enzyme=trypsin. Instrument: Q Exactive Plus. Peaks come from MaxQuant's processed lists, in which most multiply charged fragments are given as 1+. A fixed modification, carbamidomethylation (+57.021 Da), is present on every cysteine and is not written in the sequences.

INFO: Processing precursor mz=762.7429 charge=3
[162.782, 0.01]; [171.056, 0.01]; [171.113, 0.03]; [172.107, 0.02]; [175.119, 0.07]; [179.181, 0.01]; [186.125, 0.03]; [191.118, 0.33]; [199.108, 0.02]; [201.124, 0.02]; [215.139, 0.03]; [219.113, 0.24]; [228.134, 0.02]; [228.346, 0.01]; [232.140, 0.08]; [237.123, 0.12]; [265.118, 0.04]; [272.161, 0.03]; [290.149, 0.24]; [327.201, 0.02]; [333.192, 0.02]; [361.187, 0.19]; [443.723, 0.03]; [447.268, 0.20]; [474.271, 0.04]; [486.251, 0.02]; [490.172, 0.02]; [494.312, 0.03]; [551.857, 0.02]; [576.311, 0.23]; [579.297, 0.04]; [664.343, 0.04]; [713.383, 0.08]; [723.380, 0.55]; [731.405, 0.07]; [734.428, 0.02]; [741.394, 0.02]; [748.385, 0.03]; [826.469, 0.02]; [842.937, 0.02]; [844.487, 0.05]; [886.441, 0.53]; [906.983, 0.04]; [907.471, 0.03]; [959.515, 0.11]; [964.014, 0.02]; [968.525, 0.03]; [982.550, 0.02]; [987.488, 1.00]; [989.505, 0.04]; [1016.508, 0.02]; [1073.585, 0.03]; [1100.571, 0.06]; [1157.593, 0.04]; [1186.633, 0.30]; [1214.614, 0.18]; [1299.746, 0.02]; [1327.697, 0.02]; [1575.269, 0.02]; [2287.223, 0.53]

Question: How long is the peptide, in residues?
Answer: Length: 21 residues.

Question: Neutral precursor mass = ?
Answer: Mass (neutral) 2285.207 Da, computed as (m/z − 1.00728) × 3.

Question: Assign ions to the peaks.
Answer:
175.119: y1
232.140: y2
447.268: y4
576.311: y5
723.380: y6
886.441: y7
443.723: y7^2
987.488: y8
1100.571: y9
1157.593: y10
579.297: y10^2
1214.614: y11
1327.697: y12
842.937: y15^2
906.983: y16^2
219.113: b2
290.149: b3
361.187: b4
474.271: b5
731.405: b7
844.487: b8
959.515: b9
1186.633: b12
1299.746: b13
172.107: y3-NH3^2
826.469: b8-H2O
191.118: a2
333.192: a4
171.113: int LG
186.125: int KG
215.139: int IT
228.134: int LGG
237.123: int TY-CO
265.118: int TY
272.161: int GIT

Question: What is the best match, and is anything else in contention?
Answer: AFAALKELDLGGITYFESKGR
Confidence: 99%

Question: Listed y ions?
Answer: y1, y2, y4, y5, y6, y7, y8, y9, y10, y11, y12, y15 and y16.

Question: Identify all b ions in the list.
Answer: b2, b3, b4, b5, b7, b8, b9, b12 and b13.